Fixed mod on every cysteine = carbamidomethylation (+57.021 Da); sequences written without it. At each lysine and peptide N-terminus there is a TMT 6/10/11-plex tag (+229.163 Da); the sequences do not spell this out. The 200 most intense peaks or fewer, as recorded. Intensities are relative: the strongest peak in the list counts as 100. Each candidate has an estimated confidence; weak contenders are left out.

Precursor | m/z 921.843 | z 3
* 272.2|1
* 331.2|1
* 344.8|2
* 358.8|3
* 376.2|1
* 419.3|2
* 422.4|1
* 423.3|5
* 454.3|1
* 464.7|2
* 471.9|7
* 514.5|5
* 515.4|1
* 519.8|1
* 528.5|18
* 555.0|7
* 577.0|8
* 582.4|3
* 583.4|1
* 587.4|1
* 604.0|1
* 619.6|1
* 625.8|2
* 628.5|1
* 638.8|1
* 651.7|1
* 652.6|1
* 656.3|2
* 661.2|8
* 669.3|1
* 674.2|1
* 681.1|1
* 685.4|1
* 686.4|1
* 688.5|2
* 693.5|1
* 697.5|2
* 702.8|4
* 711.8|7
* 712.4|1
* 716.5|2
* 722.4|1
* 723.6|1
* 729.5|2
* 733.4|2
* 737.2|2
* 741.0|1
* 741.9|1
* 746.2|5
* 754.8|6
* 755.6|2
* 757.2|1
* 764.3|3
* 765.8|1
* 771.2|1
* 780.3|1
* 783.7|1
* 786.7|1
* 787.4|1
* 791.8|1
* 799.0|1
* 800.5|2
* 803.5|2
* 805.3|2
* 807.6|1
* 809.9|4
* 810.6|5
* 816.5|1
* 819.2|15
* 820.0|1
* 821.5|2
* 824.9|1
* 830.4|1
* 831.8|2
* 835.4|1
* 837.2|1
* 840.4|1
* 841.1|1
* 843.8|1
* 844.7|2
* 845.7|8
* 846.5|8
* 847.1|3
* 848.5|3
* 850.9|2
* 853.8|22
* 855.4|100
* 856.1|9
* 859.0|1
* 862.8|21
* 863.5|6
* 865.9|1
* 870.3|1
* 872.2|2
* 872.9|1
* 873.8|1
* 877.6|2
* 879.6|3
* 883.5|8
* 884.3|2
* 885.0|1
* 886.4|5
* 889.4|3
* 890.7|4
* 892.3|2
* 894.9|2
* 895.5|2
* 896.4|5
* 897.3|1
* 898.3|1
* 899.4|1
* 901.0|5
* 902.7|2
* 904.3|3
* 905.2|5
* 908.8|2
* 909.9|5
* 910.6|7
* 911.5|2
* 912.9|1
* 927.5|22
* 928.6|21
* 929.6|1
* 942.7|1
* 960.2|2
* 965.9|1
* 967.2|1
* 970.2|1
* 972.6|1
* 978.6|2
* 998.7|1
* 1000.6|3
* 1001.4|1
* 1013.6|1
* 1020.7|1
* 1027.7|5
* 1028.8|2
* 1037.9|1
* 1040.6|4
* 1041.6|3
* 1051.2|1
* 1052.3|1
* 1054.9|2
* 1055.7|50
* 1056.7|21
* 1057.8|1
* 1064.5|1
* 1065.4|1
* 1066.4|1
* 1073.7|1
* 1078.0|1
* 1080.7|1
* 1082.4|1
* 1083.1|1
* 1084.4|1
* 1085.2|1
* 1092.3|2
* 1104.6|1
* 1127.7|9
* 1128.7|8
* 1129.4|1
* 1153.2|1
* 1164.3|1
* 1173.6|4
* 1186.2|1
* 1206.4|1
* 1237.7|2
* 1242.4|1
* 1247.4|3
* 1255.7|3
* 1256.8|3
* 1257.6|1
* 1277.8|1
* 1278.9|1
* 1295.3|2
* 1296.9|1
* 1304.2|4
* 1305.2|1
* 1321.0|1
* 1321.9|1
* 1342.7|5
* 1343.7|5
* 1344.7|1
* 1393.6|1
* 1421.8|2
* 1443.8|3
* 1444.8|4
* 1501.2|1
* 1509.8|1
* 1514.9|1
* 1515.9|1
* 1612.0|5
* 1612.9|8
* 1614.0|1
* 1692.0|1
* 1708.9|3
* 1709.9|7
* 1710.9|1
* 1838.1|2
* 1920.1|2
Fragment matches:
- y4, 582.4
- y7 +PTF, 927.5
- y8 +I, 1040.6
- y9 +S, 1127.7
- y10 +Q, 1255.7
- y11 +S, 1342.7
- y12 +T, 1443.8
- y14 +PA, 1612.0
- y15 +P, 1708.9
- y15 2+, 855.4
- b2 2+ +KE, 358.8
- b3 +E, 845.7
- b3 2+, 423.3
- b4 2+ +P, 471.9
- b5 +L, 1055.7
- b5 2+, 528.5
- b6 2+ +P, 577.0
- b8 2+ +PA, 661.2
- b11 2+ +TSQ, 819.2
- b12 2+ +S, 862.8
- b12-H2O 2+, 853.8
- a5, 1027.7
- y4 M+1, 583.4
- b5 M+1, 1056.7
- y9 M+1, 1128.7
- y10 M+1, 1256.8
- y11 M+1, 1343.7
Suggested sequence: KEEPLPPATSQSIPTFYFPR
Confidence: near certain
Other candidates: nothing close
PTMs: only the fixed ones | Share of listed intensity explained: 50% | Cleavages seen: 12 of 19 | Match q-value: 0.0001 | Protein match: Serine/threonine-protein phosphatase 2A regulatory subunit B'' subunit beta (PPP2R3B, Q9Y5P8) | Measured neutral mass: 2762.507 Da | Order taken from the database: K1-E2, P7-A8, P14-F16, Y17-R20

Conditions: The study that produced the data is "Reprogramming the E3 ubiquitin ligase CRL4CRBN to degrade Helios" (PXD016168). The sample under study is from Homo sapiens. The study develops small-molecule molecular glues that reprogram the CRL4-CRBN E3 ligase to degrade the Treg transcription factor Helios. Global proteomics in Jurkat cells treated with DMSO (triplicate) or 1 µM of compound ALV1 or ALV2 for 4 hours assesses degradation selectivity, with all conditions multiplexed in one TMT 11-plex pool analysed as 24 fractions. Protease: trypsin. Fragmentation by CID; spectra measured on Orbitrap Fusion Lumos. Expect fragment mass errors of up to 0.5 m/z.